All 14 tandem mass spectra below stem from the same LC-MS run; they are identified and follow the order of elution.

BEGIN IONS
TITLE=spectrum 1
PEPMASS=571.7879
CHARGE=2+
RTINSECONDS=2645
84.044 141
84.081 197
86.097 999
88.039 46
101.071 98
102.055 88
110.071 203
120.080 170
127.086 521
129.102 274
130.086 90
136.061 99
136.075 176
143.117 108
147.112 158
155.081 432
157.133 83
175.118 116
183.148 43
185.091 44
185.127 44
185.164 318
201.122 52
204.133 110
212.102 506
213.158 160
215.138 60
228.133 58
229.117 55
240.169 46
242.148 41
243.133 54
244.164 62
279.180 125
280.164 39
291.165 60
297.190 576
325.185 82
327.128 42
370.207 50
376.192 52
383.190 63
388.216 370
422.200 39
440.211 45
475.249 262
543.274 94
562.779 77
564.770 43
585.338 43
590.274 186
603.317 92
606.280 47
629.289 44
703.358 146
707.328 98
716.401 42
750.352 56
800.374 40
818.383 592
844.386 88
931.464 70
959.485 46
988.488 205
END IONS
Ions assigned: 86.097 (immonium L/I); 818.383 (y8); 297.190 (a4); 127.086 (a2); 212.102 (b3); 155.081 (b2); 388.216 (y4); 129.102 (y1-H2O); 475.249 (y5); 988.488 (y10); 84.081 (immonium K-NH3); 590.274 (y6); 147.112 (y1); 703.358 (y7); 204.133 (y2); 543.274 (y11^2); 130.086 (y1-NH3); 325.185 (b4); 562.779 (parent-H2O^2); 931.464 (y9); 383.190 (int PGID); 291.165 (y3); 229.117 (int ID); 201.122 (int ID-CO); 370.207 (y4-H2O); 88.039 (immonium D); 440.211 (b5); 185.091 (int SP); 800.374 (y8-H2O); 422.200 (b5-H2O)
Rank 1: GPGIDIDSPSGK [secure, 99%]
Chemical formula: C48H79N13O19
Error: -0.2 ppm
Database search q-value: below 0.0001
Protein: AHNAK nucleoprotein (AHNAK, A0A671VWS5)
Protein positions: 3485-3496
Order taken from the database: none
Looks chimeric with: IVLEEGNLHTTEGSGR (3+, m/z 571.29): 175.118 (y1); 213.158 (b2); 376.192 (y4); 606.280 (y6); 707.328 (y7); 844.386 (y8)

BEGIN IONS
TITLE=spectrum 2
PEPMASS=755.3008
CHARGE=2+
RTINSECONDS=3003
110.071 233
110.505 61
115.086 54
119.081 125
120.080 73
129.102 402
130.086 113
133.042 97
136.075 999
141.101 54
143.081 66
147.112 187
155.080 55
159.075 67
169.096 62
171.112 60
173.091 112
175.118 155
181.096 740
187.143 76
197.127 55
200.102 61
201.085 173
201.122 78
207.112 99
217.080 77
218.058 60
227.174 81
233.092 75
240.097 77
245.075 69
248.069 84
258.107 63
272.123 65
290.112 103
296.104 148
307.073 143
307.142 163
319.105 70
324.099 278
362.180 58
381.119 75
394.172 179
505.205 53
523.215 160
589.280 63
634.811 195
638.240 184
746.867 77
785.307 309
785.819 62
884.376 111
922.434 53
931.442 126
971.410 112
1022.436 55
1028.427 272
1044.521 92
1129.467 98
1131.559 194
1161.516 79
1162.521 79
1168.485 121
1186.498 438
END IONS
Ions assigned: 136.075 (immonium Y); 1186.498 (y11); 129.102 (y1-H2O); 785.307 (y6); 324.099 (b2); 1028.427 (y9); 147.112 (y1); 638.240 (y5); 394.172 (y3); 307.142 (y2); 523.215 (y4); 296.104 (a2); 1168.485 (y11-H2O); 130.086 (y1-NH3); 971.410 (y8); 884.376 (y7); 290.112 (y2-NH3); 1129.467 (y10); 133.042 (immonium C(cam)); 248.069 (int SC[Carbamidomethyl]); 217.080 (int ES); 381.119 (b3); 120.080 (immonium F); 319.105 (int C[Carbamidomethyl]GT); 245.075 (int DE); 159.075 (int GT); 218.058 (int C[Carbamidomethyl]G); 505.205 (y4-H2O)
Rank 1: YC[Carbamidomethyl]GTGSVFDESC[Carbamidomethyl]K [secure, 99%]
Chemical formula: C62H92N16O24S2
Error: -2.7 ppm
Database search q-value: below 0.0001
Protein: chitinase (LOC115583589, A0A671VA65)
Protein positions: 467-479
Order taken from the database: Y1-C2

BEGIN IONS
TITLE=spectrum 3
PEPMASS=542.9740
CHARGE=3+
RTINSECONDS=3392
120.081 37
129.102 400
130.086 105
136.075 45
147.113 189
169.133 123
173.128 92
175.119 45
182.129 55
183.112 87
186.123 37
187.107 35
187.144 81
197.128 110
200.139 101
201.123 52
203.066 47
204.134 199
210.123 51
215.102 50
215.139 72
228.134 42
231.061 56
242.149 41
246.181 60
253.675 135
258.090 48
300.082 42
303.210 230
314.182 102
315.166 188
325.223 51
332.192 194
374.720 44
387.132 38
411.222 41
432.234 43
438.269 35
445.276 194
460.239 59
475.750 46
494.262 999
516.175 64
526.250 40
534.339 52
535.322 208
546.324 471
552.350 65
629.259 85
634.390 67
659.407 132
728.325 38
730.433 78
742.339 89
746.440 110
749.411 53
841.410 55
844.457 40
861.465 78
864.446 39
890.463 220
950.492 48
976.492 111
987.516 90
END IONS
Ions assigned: 546.324 (y5); 129.102 (y1-H2O); 535.322 (b5-NH3); 204.134 (y2); 332.192 (y3); 445.276 (y4); 147.113 (y1); 315.166 (y3-NH3); 659.407 (y6); 976.492 (y9); 746.440 (y7); 130.086 (y1-NH3); 314.182 (y3-H2O); 200.139 (a2); 173.128 (int SL-CO); 183.112 (int SL-H2O); 187.144 (int LT-CO); 861.465 (y8); 215.139 (int LT); 634.390 (b6-NH3); 552.350 (b5); 231.061 (int DD); 749.411 (b7-NH3); 201.123 (int SL); 534.339 (b5-H2O); 210.123 (b2-H2O); 325.223 (int VKP); 215.102 (int VD); 950.492 (b9-H2O); 203.066 (int DS); 475.750 (b9-H2O^2); 374.720 (b7-H2O^2); 432.234 (b8-H2O^2); 228.134 (b2); 242.149 (int LQ); 411.222 (int PVVD); 526.250 (int PVVDD); 864.446 (b8-NH3); 186.123 (y2-H2O); 187.107 (y2-NH3)
Rank 1: QVKPVVDDSLTLQGK [secure, 99%]
Chemical formula: C71H123N19O24
Error: +0.8 ppm
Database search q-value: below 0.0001
Protein: IQ motif containing GTPase activating protein 1 (IQGAP1, A0A671W2W0)
Protein positions: 1518-1532
Order taken from the database: Q1-V2, K3-V5
Looks chimeric with: VPC[Carbamidomethyl]EEILVK (2+, m/z 543.80): 197.128 (b2); 246.181 (y2); 728.325 (b6); 730.433 (y6); 841.410 (b7); 890.463 (y7); 987.516 (y8)

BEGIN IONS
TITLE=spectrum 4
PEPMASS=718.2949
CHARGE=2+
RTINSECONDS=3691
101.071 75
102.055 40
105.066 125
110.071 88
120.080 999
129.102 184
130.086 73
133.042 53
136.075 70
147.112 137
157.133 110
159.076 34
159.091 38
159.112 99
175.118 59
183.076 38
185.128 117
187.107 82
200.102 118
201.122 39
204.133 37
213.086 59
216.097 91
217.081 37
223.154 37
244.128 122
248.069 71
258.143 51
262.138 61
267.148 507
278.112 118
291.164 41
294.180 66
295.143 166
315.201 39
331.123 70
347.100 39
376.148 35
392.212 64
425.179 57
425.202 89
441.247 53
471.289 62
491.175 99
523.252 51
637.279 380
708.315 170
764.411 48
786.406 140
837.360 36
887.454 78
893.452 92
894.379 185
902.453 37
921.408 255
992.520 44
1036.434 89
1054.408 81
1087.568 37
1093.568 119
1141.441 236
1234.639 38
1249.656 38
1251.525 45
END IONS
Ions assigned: 120.080 (immonium F); 267.148 (a2); 637.279 (y5); 1141.441 (y10); 894.379 (y8); 129.102 (y1-H2O); 708.315 (y6); 295.143 (b2); 147.112 (y1); 244.128 (y2-H2O); 491.175 (int PDYD); 425.202 (y3); 1054.408 (y9); 130.086 (y1-NH3); 248.069 (int SC[Carbamidomethyl]); 136.075 (immonium Y); 262.138 (y2); 213.086 (int PD); 133.042 (immonium C(cam)); 102.055 (immonium E); 347.100 (int C[Carbamidomethyl]GE); 837.360 (y7); 376.148 (int PDY)
Rank 1: FFSC[Carbamidomethyl]GEAPDYDK [secure, 99%]
Chemical formula: C64H86N14O22S
Error: -0.7 ppm
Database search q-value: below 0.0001
Protein: glutathione transferase (GSTM3, A0A671TME4)
Protein positions: 32-43
Order taken from the database: P8-D9
Looks chimeric with: LASQDPDWMTSGK (2+, m/z 718.33): 185.128 (b2); 204.133 (y2); 291.164 (y3); 392.212 (y4); 523.252 (y5); 921.408 (y8); 1036.434 (y9); 1251.525 (y11)

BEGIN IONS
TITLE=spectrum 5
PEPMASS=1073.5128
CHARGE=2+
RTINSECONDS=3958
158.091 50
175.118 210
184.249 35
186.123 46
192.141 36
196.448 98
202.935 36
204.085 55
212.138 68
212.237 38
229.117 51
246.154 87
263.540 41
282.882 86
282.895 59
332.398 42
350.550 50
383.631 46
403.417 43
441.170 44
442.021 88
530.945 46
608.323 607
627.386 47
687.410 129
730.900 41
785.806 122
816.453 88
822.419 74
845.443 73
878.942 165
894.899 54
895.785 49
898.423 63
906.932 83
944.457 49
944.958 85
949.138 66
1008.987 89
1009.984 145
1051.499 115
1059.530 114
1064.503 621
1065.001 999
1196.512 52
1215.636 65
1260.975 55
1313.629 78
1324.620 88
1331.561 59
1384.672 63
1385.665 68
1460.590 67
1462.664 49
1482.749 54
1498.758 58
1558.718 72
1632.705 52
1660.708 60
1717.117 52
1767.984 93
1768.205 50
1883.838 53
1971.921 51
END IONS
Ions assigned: 1065.001 (parent-NH3^2); 1064.503 (parent-H2O^2); 608.323 (y10^2); 175.118 (y1); 878.942 (y15^2); 687.410 (y6); 1059.530 (y9); 1008.987 (y17^2); 816.453 (y7); 246.154 (y2); 1313.629 (y11-NH3); 1385.665 (y12-NH3+i); 1215.636 (y10); 1384.672 (y12-NH3); 1883.838 (b16-NH3); 158.091 (y1-NH3)
Rank 1: EMENQLADRNEESLQLAR [probable, 90%]
Chemical formula: C86H144N28O34S
Error: -0.5 ppm
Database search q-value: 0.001
Order taken from the database: M2-E3, N4-D8, N10-E11, S13-L16

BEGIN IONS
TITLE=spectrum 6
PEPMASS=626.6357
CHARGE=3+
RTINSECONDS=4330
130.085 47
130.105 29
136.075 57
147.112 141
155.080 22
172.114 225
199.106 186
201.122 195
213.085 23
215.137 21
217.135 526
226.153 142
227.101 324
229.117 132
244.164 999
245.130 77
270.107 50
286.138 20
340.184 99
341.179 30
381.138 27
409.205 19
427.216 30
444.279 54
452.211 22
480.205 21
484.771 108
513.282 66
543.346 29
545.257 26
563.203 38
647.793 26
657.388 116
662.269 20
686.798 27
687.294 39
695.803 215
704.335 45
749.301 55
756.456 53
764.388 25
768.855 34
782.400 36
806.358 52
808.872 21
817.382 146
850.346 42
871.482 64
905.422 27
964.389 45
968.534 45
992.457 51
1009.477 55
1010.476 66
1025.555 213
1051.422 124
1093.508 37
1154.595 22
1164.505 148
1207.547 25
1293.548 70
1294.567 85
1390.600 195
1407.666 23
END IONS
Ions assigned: 244.164 (y2); 217.135 (a2); 817.382 (y14^2); 226.153 (y2-H2O); 147.112 (y1); 340.184 (int IPE); 245.130 (b2); 806.358 (y6); 992.457 (y8); 130.085 (y1-NH3); 704.335 (y12^2); 563.203 (int C[Carbamidomethyl]MRD); 1093.508 (y9); 768.855 (y13^2); 427.216 (int PELS); 341.179 (y3-H2O); 905.422 (y7); 647.793 (y11^2); 545.257 (y14^3); 1207.547 (y10); 1407.666 (y12)
Rank 1: MIPELSNTSVC[Carbamidomethyl]MRDPK [secure, 99%]
Chemical formula: C77H132N22O26S3
Error: +0.4 ppm
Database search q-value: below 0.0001
Protein: 5'-nucleotidase (NT5C3B, A0A671XPD1)
Protein positions: 8-23
Order taken from the database: M1-I2, C11-D14
Looks chimeric with: VEGPDVNVSLPK (2+, m/z 627.34): 229.117 (b2); 286.138 (b3); 444.279 (y4); 543.346 (y5); 657.388 (y6); 756.456 (y7); 871.482 (y8); 968.534 (y9); 1025.555 (y10); 1154.595 (y11)

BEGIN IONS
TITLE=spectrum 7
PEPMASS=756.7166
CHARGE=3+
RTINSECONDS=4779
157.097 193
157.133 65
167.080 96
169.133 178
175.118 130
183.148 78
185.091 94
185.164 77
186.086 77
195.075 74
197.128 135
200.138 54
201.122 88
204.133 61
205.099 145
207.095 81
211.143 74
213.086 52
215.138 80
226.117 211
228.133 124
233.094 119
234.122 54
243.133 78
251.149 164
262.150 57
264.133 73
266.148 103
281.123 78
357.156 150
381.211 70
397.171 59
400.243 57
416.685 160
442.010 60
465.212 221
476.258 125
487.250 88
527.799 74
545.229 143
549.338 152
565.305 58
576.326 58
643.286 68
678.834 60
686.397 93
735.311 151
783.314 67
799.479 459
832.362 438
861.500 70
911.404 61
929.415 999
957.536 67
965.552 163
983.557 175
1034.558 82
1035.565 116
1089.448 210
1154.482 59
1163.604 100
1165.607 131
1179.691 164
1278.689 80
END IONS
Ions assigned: 929.415 (y9); 799.479 (b7); 832.362 (y8); 465.212 (y9^2); 226.117 (int PQ); 1089.448 (y10); 157.097 (int PS-CO); 169.133 (int PV-CO); 983.557 (b9); 251.149 (b2); 1179.691 (b11); 965.552 (b9-H2O); 416.685 (y8^2); 549.338 (int PQPLL); 735.311 (y7); 357.156 (int PVC[Carbamidomethyl]); 545.229 (y10^2); 197.128 (int PV); 476.258 (b4); 167.080 (int PS-H2O); 185.091 (int PS); 686.397 (b6); 183.148 (int PL-CO); 211.143 (int PL); 381.211 (int PSPV); 643.286 (y12^2); 911.404 (y9-H2O); 397.171 (int PPSD); 400.243 (b7^2)
Rank 1: LHPQPLLPSPVC[Carbamidomethyl]PPPSDSSDK [probable, 90%]
Chemical formula: C100H158N26O32S
Error: +1.0 ppm
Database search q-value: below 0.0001
Protein: Zinc finger CCCH-type containing 13 (ZC3H13, A0A671WEP1)
Protein positions: 999-1019
Order taken from the database: L1-H2, P3-Q4, P5-L6, P8-S9, P10-V11, P15-K21

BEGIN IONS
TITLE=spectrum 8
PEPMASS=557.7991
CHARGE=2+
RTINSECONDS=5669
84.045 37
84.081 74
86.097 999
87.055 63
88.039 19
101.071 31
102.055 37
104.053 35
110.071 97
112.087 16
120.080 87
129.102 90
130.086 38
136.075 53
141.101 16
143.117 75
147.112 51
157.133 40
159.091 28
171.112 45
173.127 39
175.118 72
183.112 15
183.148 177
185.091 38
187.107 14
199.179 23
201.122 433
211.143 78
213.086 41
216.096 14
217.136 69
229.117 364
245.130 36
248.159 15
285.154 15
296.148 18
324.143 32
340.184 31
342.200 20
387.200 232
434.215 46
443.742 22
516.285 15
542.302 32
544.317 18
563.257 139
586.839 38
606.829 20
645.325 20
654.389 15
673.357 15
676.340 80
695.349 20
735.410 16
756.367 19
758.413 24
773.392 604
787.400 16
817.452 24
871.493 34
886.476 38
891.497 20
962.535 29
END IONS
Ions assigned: 86.097 (immonium L/I); 773.392 (y6); 201.122 (a2); 229.117 (b2); 387.200 (y6^2); 183.148 (int IP-CO); 563.257 (y4); 676.340 (y5); 211.143 (int IP); 175.118 (y1); 434.215 (y3); 886.476 (y7); 84.045 (immonium E-H2O); 102.055 (immonium E); 104.053 (immonium M); 101.071 (immonium Q); 340.184 (int PIE); 443.742 (y7^2); 342.200 (b3); 756.367 (y6-NH3); 88.039 (a1); 112.087 (immonium R-NH3)
Rank 1: DIIPIEMQR [secure, 99%]
Chemical formula: C48H83N13O15S
Error: -1.4 ppm
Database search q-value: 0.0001
Protein: Rho guanine nucleotide exchange factor (GEF) 1 (arhgef1, A0A671WCT3)
Protein positions: 705-713
Order taken from the database: D1-I2, M7-Q8
Looks chimeric with: LGNPDPIAGVVFRGEK (3+, m/z 556.97): 147.112 (y1); 171.112 (b2); 285.154 (b3); 735.410 (y6); 891.497 (y8); 962.535 (y9)

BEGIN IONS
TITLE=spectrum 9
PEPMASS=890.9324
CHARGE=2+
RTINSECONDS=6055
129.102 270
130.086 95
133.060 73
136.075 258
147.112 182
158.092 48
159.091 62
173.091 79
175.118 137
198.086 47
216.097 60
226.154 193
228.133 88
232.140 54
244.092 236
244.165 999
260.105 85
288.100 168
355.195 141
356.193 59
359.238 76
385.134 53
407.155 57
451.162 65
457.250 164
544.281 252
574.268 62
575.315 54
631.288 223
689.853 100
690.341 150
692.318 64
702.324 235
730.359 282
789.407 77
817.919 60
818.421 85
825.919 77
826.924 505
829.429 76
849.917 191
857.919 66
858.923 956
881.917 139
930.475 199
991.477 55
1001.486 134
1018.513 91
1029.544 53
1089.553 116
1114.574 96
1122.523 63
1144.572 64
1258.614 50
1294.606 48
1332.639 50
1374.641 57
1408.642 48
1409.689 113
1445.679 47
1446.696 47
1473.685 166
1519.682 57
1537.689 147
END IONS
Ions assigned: 244.165 (y2); 858.923 (parent-CH4SO^2); 129.102 (y1-H2O); 226.154 (y2-H2O); 147.112 (y1); 1473.685 (b13-CH4SO); 1537.689 (b13); 355.195 (y3-H2O); 881.917 (parent-H2O^2); 1001.486 (b9); 689.853 (y11^2); 1114.574 (b10); 130.086 (y1-NH3); 173.091 (a2); 1519.682 (b13-H2O); 385.134 (b4-H2O); 1408.642 (b12)
Rank 1: EASDLLRSELM[Oxidation]M[Oxidation]EPK [probable, 90%]
Chemical formula: C73H125N19O28S2
Error: +6.7 ppm
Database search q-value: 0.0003
Protein: EF-hand domain-containing protein (A0A671W847)
Protein positions: 32-46
Order taken from the database: E1-D4, L5-E9

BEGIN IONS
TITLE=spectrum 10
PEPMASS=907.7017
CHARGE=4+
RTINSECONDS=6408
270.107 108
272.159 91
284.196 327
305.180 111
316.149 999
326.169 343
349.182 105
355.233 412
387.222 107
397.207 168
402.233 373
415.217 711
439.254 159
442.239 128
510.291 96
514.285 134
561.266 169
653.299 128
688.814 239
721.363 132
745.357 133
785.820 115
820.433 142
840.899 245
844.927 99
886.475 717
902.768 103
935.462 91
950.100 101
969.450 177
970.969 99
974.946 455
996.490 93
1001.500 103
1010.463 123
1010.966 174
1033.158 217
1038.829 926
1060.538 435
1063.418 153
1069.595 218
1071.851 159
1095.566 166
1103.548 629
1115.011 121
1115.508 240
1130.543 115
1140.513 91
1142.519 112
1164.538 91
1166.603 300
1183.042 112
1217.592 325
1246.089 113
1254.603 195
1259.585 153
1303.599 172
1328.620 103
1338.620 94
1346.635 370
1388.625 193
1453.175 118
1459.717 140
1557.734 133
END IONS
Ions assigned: 316.149 (b3); 1038.829 (y28^3); 886.475 (y8); 415.217 (b4); 974.946 (y17^2); 326.169 (int PID); 1115.508 (y20-H2O^2); 1388.625 (y12); 1010.966 (y18^2+i); 561.266 (int PGDYK); 397.207 (b4-H2O); 439.254 (int PIDI); 1071.851 (y29^3); 1259.585 (y11); 514.285 (b5); 1557.734 (y28^2); 442.239 (y4); 1010.463 (y18^2); 1130.543 (y10); 1246.089 (y22^2); 305.180 (y3); 270.107 (int PGD); 387.222 (a4); 1001.500 (y9); 510.291 (int PIDIA); 1338.620 (y24^2)
Rank 1: SVEVVPIDIANKDEVAPGDYKEEEDPSLFHSAK [probable, 90%]
Chemical formula: C160H247N39O57
Error: +4.1 ppm
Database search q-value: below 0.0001
Protein: Phosphatidylinositol transfer protein beta isoform (pitpnb, A0A671UGX7)
Protein positions: 131-163
Order taken from the database: S1-E3, P6-I9, A10-N11, K12-V15, P17-K21, P26-F29, S31-K33
Looks chimeric with: AIVAIENPADVC[Carbamidomethyl]VISSR (2+, m/z 907.48): 284.196 (b3); 349.182 (y3); 355.233 (b4); 721.363 (y6); 820.433 (y7); 935.462 (y8); 1103.548 (y10); 1217.592 (y11); 1346.635 (y12); 1459.717 (y13)

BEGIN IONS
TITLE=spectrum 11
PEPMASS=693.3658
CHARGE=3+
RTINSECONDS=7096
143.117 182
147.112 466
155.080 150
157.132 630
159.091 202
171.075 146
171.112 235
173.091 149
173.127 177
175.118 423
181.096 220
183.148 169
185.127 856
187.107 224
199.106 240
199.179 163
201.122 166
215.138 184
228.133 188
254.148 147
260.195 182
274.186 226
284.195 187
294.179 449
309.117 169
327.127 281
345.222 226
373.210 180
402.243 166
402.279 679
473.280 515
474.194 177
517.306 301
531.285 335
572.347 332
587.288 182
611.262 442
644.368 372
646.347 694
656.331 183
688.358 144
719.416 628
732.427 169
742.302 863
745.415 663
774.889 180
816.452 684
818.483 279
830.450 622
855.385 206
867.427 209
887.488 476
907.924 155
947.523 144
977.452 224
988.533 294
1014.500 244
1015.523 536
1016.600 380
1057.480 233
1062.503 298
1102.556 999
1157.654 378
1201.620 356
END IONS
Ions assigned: 646.347 (y5); 816.452 (y7); 402.279 (y3); 745.415 (y6); 887.488 (y8); 147.112 (y1); 517.306 (y4); 988.533 (y9); 327.127 (b3-H2O); 977.452 (b8); 373.210 (y6^2); 474.194 (b4-H2O)
Rank 1: ESQFLKDELTAAVEDVRK [secure, 99%]
Chemical formula: C90H148N24O32
Error: +3.1 ppm
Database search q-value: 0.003
Protein: Catenin alpha-1 (ctnna1, A0A671TZE5)
Protein positions: 150-167
Order taken from the database: E1-E8, V16-R17

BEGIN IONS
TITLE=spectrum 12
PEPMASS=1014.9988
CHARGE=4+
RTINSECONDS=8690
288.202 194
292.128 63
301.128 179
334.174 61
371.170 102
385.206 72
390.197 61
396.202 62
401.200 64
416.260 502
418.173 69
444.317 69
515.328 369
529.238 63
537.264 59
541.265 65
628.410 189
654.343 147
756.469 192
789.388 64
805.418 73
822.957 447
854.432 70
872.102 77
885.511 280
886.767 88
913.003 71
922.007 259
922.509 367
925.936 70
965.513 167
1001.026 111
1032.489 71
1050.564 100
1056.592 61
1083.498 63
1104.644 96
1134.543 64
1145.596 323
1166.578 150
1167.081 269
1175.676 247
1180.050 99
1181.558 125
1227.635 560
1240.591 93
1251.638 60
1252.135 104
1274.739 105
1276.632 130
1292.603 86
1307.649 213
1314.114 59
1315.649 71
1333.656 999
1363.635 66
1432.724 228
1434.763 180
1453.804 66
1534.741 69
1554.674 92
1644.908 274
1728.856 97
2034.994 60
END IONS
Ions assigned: 1333.656 (y11); 416.260 (y3); 515.328 (y4); 1145.596 (y9); 885.511 (y7); 1432.724 (y12); 288.202 (y2); 756.469 (y6); 628.410 (y5); 654.343 (b7-H2O); 1276.632 (y10); 1315.649 (y11-H2O); 925.936 (b17^2); 1534.741 (b14); 541.265 (b6-H2O); 401.200 (b4); 292.128 (int YQ); 2034.994 (b19)
Rank 1: ASLEGTLAETQNRYGMQLAGYQNQVGMMEEQLVQLR [probable, 90%]
Chemical formula: C171H278N50O58S3
Error: +3.9 ppm
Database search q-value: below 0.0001
Protein: Keratin, type I cytoskeletal 13-like (LOC115575999, A0A671WEC4)
Protein positions: 337-372
Order taken from the database: A1-E4, G5-Y14, G15-Q17, L18-A19, G20-Q24, M28-E29, L35-R36

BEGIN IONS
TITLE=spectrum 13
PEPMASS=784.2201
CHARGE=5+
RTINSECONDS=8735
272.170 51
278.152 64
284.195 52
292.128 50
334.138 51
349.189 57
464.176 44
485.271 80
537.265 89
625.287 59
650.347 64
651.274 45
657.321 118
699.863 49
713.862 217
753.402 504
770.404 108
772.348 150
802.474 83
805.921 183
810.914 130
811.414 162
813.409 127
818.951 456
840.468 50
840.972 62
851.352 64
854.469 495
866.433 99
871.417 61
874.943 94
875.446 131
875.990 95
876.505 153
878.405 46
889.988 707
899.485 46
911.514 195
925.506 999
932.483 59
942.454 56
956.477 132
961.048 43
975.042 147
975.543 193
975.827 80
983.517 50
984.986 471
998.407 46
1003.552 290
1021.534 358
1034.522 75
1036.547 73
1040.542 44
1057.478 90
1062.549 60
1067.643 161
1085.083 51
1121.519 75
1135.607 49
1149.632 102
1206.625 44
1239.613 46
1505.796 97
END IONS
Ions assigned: 925.506 (b18^2); 889.988 (b17^2); 753.402 (y14^2); 854.469 (b16^2); 984.986 (y18^2); 818.951 (b15^2); 1021.534 (y9); 1003.552 (b20^2); 975.543 (b19^2+i); 811.414 (y15^2+i); 975.042 (b19^2); 956.477 (y17^2); 875.446 (y16^2+i); 810.914 (y15^2); 1149.632 (y10); 866.433 (y16-NH3^2); 1505.796 (y14); 874.943 (y16^2); 485.271 (int PSTAK); 1034.522 (y19^2); 278.152 (y2); 349.189 (y3); 1085.083 (b21^2); 292.128 (int YQ); 983.517 (b9); 1206.625 (b23^2); 464.176 (int GYQD)
Rank 1: GVVDILDRDRLLAAEAAAVGYQDPSTAKPLSVFEAMK [probable, 90%]
Chemical formula: C173H282N46O55S
Error: +6.0 ppm
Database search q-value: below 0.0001
Protein: Desmoplakin b (LOC115591463, A0A671W225)
Protein positions: 2052-2088
Order taken from the database: G1-D9, R10-E15, P24-A27, P29-E34, M36-K37

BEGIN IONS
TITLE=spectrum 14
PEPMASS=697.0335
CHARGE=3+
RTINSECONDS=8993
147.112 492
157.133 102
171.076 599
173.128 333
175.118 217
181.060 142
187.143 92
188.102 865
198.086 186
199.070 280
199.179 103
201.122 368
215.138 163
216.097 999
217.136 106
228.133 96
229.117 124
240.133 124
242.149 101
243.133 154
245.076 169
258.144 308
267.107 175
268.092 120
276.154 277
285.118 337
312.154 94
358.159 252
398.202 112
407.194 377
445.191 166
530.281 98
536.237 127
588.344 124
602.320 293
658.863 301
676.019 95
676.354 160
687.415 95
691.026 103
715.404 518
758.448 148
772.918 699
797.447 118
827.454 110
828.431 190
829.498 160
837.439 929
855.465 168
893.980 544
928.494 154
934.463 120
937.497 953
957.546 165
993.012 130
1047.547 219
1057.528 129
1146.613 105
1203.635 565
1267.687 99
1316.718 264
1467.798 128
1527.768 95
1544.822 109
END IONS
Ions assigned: 216.097 (b2); 937.497 (y16^2); 837.439 (y14^2); 188.102 (a2); 772.918 (y13^2); 1203.635 (y10); 893.980 (y15^2); 715.404 (y12^2); 147.112 (y1); 407.194 (y3); 201.122 (int SL); 285.118 (b3-H2O); 173.128 (int SL-CO); 258.144 (y2-H2O); 658.863 (y11^2); 602.320 (y10^2); 199.070 (b2-NH3); 276.154 (y2); 1316.718 (y11); 358.159 (int LED); 1047.547 (y8); 828.431 (y14-H2O^2); 198.086 (b2-H2O); 245.076 (int ED); 445.191 (int SLED); 215.138 (int LE-CO); 243.133 (int LE); 928.494 (y16-H2O^2); 536.237 (y4); 229.117 (int DL); 934.463 (y7); 398.202 (b4-H2O); 1544.822 (y13); 1146.613 (y9); 691.026 (parent-H2O^3)
Rank 1: NTSLEDLLGVLRELEMEK [secure, 99%]
Chemical formula: C89H153N23O32S
Error: +0.7 ppm
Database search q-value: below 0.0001
Protein: Desmoplakin b (LOC115591463, A0A671W225)
Protein positions: 434-451
Order taken from the database: N1-T2, R12-L14

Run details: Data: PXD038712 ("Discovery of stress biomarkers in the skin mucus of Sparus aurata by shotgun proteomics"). Organism of origin: Sparus aurata. The digest was prepared with trypsin. Data were collected on Q Exactive.